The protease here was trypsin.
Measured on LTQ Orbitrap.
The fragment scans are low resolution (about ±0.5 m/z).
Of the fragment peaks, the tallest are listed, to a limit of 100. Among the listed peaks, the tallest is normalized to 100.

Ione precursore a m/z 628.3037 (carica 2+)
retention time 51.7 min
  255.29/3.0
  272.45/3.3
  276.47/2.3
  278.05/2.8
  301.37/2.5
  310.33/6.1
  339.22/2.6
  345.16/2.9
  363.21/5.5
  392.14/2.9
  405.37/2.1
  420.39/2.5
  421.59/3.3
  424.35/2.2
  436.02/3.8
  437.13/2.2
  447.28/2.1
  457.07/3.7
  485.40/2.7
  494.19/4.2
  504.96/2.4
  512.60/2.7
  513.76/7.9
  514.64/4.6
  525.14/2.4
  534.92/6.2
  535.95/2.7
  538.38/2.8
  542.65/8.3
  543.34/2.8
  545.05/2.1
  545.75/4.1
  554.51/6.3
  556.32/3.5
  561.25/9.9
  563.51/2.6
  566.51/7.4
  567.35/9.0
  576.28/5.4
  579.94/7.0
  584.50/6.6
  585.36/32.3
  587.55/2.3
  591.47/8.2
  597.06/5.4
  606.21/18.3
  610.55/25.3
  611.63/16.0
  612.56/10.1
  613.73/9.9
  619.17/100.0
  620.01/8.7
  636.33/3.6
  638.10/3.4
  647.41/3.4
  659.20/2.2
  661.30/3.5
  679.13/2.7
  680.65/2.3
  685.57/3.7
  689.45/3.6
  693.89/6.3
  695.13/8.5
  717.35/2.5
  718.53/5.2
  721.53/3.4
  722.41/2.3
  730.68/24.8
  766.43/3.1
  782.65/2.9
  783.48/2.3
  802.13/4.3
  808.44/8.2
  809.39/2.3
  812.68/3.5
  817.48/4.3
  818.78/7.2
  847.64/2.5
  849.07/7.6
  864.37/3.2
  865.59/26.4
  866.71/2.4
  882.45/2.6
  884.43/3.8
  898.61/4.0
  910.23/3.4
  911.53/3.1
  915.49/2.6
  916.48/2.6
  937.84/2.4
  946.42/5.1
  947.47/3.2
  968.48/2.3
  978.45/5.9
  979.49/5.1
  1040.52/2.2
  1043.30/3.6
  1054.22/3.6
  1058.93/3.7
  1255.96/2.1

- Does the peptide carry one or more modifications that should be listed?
  The answer is yes: a heavy SILAC label on R11.

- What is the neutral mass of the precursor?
  Computed: 1254.593 Da. Method: (m/z − 1.00728) × 2.

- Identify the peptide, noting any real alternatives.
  {"GGYIGSTYFER(+6.02)": "firm"}

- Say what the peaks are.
  457.07 -> y3 | 808.44 -> y6 | 865.59 -> y7 | 978.45 -> y8 | 278.05 -> b3 | 636.33 -> b7 | 946.42 -> b9 | 619.17 -> p-H2O++ | 809.39 -> y6 13C | 866.71 -> y7 13C | 947.47 -> b9 13C

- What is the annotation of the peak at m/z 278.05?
  Assignment for m/z 278.05: b3, i.e. the first 3 residues (GGY), charge 1+.

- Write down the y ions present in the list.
  y3, y6, y7 and y8.